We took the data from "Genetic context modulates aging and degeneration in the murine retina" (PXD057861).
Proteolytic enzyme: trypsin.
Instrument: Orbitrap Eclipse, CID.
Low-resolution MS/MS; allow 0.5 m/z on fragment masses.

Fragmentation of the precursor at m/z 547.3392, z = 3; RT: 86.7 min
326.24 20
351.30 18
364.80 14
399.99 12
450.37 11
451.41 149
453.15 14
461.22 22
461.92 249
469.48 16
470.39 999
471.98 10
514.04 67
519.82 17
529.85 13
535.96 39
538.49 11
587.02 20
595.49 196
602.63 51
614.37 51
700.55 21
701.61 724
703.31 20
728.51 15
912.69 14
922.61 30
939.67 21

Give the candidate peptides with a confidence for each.
[+304.2071]-LLAVPNNYK[+304.2071]
Certainty: 0.99
Alternative assignments: none

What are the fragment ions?
y1	451.41
y5-NH3++	461.92
y5++	470.39
b7++	514.04
b8++	595.49
b3	602.63
y2	614.37
b4	701.61
b6	912.69
y5-NH3	922.61
y5	939.67

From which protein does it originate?
Phosphoserine aminotransferase (Psat1, Q99K85), residues 63 to 71.

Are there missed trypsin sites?
The peptide contains none.

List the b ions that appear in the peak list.
b3, b4, b6, b7 and b8.